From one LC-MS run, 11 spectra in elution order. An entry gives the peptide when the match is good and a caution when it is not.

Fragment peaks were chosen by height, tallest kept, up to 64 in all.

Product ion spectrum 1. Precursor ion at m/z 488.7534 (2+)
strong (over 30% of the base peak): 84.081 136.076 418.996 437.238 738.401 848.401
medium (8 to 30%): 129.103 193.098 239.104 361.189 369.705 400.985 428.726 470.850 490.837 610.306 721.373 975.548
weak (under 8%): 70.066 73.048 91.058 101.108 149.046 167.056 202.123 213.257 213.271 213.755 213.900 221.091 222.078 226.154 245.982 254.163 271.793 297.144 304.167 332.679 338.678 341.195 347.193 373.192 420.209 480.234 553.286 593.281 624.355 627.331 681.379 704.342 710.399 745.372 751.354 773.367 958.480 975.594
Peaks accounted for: y2 +YG (239.104); y7 (751.354); y8 +P (848.401); b2 +KP (226.154); b5 +RNQ (624.355); b6 +G (681.379); b6++ (341.195); b7 +G (738.401); b7++ (369.705); y2-H2O (221.091); b5-NH3++ (304.167); b6-NH3++ (332.679); b7-NH3 (721.373); b7-NH3++ (361.189); a1 (101.108); parent-NH3++ (480.234); internal-PRNQG (553.286); internal-PRNQGG (610.306); imm P (70.066); imm K-NH3 (84.081); imm Y (136.076)
Sequences that fit: {"KPRNQGGYG": 0.95}
Modifications: none | Chemical formula: C41H65N15O13 | Bonds covered: 5 of 8

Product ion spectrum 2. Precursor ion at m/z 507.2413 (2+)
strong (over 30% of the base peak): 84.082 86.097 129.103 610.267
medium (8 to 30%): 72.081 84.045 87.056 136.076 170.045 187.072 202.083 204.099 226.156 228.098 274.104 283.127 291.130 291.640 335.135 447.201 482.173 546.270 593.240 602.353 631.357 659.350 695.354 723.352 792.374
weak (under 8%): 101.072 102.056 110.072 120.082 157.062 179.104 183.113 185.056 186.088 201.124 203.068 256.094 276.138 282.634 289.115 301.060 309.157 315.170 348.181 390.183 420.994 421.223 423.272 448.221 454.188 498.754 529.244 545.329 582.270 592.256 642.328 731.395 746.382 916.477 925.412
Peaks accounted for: y2 +NA (204.099); y3 +S (291.130); b2 +KM[Oxidation] (276.138); b3 +N (390.183); b4 +G (447.201); b5 +Y (610.267); b6 +I (723.352); y2-H2O (186.088); y2-NH3 (187.072); y3-NH3 (274.104); b5-CH4SO (546.270); b5-H2O (592.256); b5-NH3 (593.240); b6-CH4SO (659.350); b7-CH4SO (746.382); b7-H2O (792.374); a5 (582.270); a6 (695.354); internal-ISN (315.170); internal-NGY (335.135); internal-NGYI (448.221); internal-M[Oxidation]NGY (482.173); imm K-NH3 (84.082); imm L/I (86.097); imm N (87.056); imm Y (136.076)
Sequences that fit: {"KM[Oxidation]NGYISNA": 0.99}
Modifications: oxidation on M2 | Chemical formula: C42H68N12O15S | Bonds covered: 6 of 8

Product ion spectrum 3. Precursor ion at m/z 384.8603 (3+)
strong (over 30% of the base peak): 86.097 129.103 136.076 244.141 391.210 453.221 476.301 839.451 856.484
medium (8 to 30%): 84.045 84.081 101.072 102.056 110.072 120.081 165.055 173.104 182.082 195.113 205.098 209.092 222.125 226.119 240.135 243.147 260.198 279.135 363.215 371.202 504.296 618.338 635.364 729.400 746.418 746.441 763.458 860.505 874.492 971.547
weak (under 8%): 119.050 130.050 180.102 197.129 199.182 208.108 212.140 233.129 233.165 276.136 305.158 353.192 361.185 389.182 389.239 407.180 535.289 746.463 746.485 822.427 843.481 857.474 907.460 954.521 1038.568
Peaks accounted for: no ion series assigned
Sequences that fit: unidentified

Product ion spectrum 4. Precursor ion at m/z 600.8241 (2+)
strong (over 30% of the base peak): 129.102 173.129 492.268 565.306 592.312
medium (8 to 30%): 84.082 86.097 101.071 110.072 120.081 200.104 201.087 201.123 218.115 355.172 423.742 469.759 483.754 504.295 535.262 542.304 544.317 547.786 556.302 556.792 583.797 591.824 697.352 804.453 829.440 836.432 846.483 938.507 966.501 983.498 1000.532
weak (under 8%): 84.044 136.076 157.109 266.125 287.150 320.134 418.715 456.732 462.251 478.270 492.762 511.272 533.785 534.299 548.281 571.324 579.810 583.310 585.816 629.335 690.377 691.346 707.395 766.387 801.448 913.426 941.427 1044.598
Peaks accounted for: y2 +QA (218.115); y3 +H (355.172); y4 +R (511.272); y5 +W (697.352); y7 +FR (1000.532); b2 +SL (201.123); b4 +FR (504.295); b5 +W (690.377); b6 +R (846.483); b6++ (423.742); b7++ +H (492.268); b8++ +Q (556.302); y2-H2O (200.104); y2-NH3 (201.087); y6-NH3 (836.432); y6-NH3++ (418.715); y7-NH3 (983.498); b6-NH3 (829.440); b7-NH3 (966.501); b7-NH3++ (483.754); b8-NH3++ (547.786); a2 (173.129); parent-H2O++ (591.824); parent-NH3++ (592.312); internal-HQ (266.125); imm Q-NH3 (84.044); imm L/I (86.097); imm Q (101.071); imm H (110.072); imm F (120.081)
Sequences that fit: {"SLFRWRHQA": 0.99}
Modifications: none | Chemical formula: C55H81N19O12 | Bonds covered: 6 of 8

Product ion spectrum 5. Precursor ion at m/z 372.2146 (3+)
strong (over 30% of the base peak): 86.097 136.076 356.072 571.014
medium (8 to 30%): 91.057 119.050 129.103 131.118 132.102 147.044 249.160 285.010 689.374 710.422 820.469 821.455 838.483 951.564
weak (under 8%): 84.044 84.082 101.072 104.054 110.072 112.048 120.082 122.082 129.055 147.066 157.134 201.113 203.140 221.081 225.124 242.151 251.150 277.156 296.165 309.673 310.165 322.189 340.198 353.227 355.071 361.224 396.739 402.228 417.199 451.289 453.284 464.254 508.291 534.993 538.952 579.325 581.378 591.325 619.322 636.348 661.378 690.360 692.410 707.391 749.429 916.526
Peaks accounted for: y1 +L (132.102); y2 +A (203.140); y3 +H (340.198); y4 +L (453.284); y5 +K (581.378); y6 +E (710.422); y7 +Q (838.483); y8 +L (951.564); b2 +YL (277.156); y3-H2O (322.189); y6-H2O (692.410); y7-H2O (820.469); y7-NH3 (821.455); a2 (249.160); internal-LQ (242.151); internal-LH (251.150); internal-EKLH (508.291); imm E-H2O (84.044); imm K-NH3 (84.082); imm L/I (86.097); imm Q (101.072); imm H (110.072); imm Y (136.076)
Sequences that fit: {"YLQEKLHAL": 0.99}
Modifications: none | Chemical formula: C52H83N13O14 | Bonds covered: 8 of 8

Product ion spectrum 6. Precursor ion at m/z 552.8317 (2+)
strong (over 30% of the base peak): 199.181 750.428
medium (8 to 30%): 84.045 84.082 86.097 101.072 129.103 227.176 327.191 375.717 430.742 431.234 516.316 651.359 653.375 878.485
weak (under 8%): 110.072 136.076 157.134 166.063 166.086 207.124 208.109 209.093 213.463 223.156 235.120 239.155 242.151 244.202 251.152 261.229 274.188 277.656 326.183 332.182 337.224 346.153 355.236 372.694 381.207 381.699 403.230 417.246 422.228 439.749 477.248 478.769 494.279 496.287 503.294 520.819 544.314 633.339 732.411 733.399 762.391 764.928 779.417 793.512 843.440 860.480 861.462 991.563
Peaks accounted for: y2 +RV (274.188); y3 +E (403.230); y4 +L (516.316); y5 +H (653.375); y5++ (327.191); y6 +P (750.428); y6++ (375.717); y7 +Q (878.485); y7++ (439.749); y8 +L (991.563); y8++ (496.287); b2 +LL (227.176); b3 +Q (355.236); y6-H2O (732.411); y6-NH3 (733.399); y7-H2O (860.480); y7-NH3 (861.462); y7-H2O++ (430.742); y7-NH3++ (431.234); b3-H2O (337.224); a2 (199.181); parent-NH3++ (544.314); internal-PH-CO (207.124); internal-HL-CO (223.156); internal-PH (235.120); internal-LQ (242.151); internal-HL (251.152); internal-PHLE (477.248); imm E-H2O (84.045); imm L/I (86.097); imm Q (101.072); imm H (110.072)
Sequences that fit: {"LLQPHLERV": 0.99}
Modifications: none | Chemical formula: C50H85N15O13 | Bonds covered: 7 of 8

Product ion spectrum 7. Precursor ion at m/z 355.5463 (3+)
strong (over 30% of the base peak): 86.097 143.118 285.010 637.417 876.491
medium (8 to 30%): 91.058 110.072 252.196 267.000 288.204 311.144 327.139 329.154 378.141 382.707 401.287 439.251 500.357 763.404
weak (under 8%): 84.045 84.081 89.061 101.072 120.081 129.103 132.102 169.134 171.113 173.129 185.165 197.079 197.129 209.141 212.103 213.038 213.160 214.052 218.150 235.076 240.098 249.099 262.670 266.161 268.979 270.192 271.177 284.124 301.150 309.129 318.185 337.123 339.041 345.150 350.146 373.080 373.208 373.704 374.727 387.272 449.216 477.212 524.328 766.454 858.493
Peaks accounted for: y1 +L (132.102); y2 +R (288.204); y3 +I (401.287); y4 +V (500.357); y5 +H (637.417); y6 +E (766.454); b2 +GL (171.113); y2-H2O (270.192); y6-H2O++ (374.727); y7-NH3++ (439.251); a2 (143.118); a3 (271.177); internal-VI-CO (185.165); internal-VI (213.160); imm E-H2O (84.045); imm L/I (86.097); imm Q (101.072); imm H (110.072)
Sequences that fit: {"GLQEHVIRL": 0.99}
Modifications: none | Chemical formula: C47H81N15O13 | Bonds covered: 7 of 8

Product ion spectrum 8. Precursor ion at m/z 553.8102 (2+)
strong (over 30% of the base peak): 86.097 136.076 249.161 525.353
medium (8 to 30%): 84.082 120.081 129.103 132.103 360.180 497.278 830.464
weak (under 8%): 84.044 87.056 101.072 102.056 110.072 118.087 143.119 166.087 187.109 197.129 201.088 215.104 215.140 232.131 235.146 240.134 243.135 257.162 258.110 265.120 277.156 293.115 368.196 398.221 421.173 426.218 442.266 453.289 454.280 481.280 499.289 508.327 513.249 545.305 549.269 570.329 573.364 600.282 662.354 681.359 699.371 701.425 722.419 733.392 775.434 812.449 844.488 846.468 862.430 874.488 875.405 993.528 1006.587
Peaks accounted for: y1 +L (132.103); y5 (573.364); y6 +Q (701.425); y7 +E (830.464); y8 +Y (993.528); b2 +IY (277.156); b5 +EQK (662.354); b6 +I (775.434); b7 +A (846.468); y2-H2O (243.135); y7-H2O (812.449); a2 (249.161); internal-AE (201.088); internal-QK (257.162); internal-EQ (258.110); internal-YE-CO (265.120); internal-YE (293.115); internal-YEQ (421.173); internal-KIAE (442.266); internal-EQKI (499.289); internal-YEQK (549.269); imm E-H2O (84.044); imm K-NH3 (84.082); imm L/I (86.097); imm Q (101.072); imm E (102.056); imm Y (136.076)
Sequences that fit: {"IYEQKIAEL": 0.99}
Modifications: none | Chemical formula: C51H83N11O16 | Bonds covered: 8 of 8

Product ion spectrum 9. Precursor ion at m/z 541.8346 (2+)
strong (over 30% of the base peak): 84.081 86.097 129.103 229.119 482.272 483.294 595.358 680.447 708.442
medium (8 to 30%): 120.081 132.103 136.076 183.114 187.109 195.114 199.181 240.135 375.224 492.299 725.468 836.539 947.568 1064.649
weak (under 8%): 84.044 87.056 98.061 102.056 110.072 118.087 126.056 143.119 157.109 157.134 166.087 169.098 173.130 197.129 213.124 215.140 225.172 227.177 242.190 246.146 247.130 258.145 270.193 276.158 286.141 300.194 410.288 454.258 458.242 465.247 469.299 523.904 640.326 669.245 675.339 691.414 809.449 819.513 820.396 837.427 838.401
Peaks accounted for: y1 +V (118.087); y2 +E (247.130); y3 +K (375.224); b2 +RL (270.193); b4 +PD (482.272); b5 +L (595.358); b6 +I (708.442); b7 +K (836.539); b8++ +E (483.294); y2-H2O (229.119); b4-NH3 (465.247); b6-NH3 (691.414); b7-NH3 (819.513); b8-H2O (947.568); a6 (680.447); internal-LI-CO (199.181); internal-LI (227.177); internal-KE-H2O (240.135); internal-KE (258.145); imm E-H2O (84.044); imm K-NH3 (84.081); imm L/I (86.097); imm E (102.056)
Sequences that fit: {"RLPDLIKEV": 0.99}
Modifications: none | Chemical formula: C49H87N13O14 | Bonds covered: 6 of 8

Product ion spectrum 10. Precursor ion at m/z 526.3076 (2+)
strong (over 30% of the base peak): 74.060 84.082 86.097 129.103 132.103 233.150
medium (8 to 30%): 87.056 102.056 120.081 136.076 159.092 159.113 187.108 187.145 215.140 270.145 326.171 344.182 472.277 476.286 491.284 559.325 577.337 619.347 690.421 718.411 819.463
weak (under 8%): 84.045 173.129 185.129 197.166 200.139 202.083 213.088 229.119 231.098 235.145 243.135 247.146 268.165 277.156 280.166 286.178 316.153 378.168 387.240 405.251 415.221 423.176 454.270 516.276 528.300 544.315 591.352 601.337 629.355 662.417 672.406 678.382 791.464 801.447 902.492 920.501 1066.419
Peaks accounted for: y1 +L (132.103); y2 +T (233.150); b3 +KYL (405.251); b4 +A (476.286); b5 +T (577.337); b6 +L (690.421); b7 +E (819.463); y2-H2O (215.140); y3-H2O (344.182); y6-H2O (629.355); b3-H2O (387.240); b5-H2O (559.325); b5-H2O++ (280.166); b6-H2O (672.406); b7-H2O (801.447); a7 (791.464); internal-LA (185.129); internal-ET-H2O (213.088); internal-ET (231.098); internal-LE (243.135); internal-LAT-H2O (268.165); internal-YL (277.156); internal-LAT (286.178); internal-ATLE (415.221); imm T (74.060); imm E-H2O (84.045); imm K-NH3 (84.082); imm L/I (86.097); imm E (102.056); imm Y (136.076)
Sequences that fit: {"KYLATLETL": 0.99}
Modifications: none | Chemical formula: C49H82N10O15 | Bonds covered: 6 of 8

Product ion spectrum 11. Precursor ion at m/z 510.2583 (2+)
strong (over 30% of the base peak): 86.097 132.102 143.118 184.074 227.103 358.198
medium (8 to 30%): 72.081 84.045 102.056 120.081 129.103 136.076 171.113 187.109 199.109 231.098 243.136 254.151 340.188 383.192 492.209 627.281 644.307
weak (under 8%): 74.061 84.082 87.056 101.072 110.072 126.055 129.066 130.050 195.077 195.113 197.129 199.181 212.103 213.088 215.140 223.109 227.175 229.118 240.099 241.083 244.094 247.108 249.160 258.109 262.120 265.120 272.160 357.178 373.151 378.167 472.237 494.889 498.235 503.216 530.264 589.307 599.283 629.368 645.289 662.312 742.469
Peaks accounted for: y1 +I (132.102); y3 +PE (358.198); y4 +N (472.237); b2 +GL (171.113); b3 +T (272.160); b6 +EFN (662.312); y2-H2O (243.136); y3-H2O (340.188); b3-H2O (254.151); b4-H2O (383.192); b5-H2O (530.264); b6-H2O (644.307); b6-NH3 (645.289); a2 (143.118); internal-LT-H2O (197.129); internal-PE-CO (199.109); internal-NP (212.103); internal-TE-H2O (213.088); internal-LT (215.140); internal-PE (227.103); internal-TE (231.098); internal-FN (262.120); internal-TEF (378.167); internal-TEFN (492.209); imm T (74.061); imm E-H2O (84.045); imm L/I (86.097); imm N (87.056); imm E (102.056); imm F (120.081)
Sequences that fit: {"GLTEFNPEI": 0.99}
Modifications: none | Chemical formula: C46H70N10O16 | Bonds covered: 5 of 8

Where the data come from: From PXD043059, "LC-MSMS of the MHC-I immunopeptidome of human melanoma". The sample was obtained from Homo sapiens. The analysis was done without digesting the sample with a protease. Acquired on orbitrap.